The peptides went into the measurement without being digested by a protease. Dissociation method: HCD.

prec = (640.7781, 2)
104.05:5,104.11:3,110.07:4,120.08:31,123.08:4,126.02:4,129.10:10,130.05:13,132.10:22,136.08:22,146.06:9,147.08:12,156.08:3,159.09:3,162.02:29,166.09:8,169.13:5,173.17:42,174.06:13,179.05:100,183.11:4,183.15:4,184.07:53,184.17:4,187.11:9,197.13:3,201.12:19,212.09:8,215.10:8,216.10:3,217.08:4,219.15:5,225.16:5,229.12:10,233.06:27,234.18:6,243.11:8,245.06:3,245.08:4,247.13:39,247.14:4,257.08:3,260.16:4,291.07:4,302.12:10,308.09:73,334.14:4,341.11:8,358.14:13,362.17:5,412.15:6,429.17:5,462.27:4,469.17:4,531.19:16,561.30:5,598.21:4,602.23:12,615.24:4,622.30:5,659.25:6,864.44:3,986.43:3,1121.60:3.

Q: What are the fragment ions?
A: 104.05 -> immonium M | 120.08 -> immonium F | 132.10 -> y1+ | 146.06 -> a1+ | 174.06 -> b1+ | 229.12 -> y2-H2O+ | 247.13 -> y2+ | 302.12 -> b2+ | 334.14 -> GEF internal | 358.14 -> QND internal | 362.17 -> FVD internal | 429.17 -> QNDA internal | 531.19 -> b4+ | 602.23 -> b5+ | 659.25 -> b6+

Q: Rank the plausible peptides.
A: (+42.01)-MQNDAGEFVDL
Posterior probability: 0.99
Next best: -

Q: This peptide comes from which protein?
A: Small ribosomal subunit protein eS21 (Rps21, Q9CQR2), residues 1 to 11 (other genes whose proteins hold it: 1).

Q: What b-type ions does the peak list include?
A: b1, b2, b4, b5 and b6.

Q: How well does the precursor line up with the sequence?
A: With a calculated m/z of 640.7768, the error comes to +2.0 ppm.

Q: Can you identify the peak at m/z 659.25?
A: The ion observed at m/z 659.25 is b6+. It represents the first 6 residues (MQNDAG), charge 1+.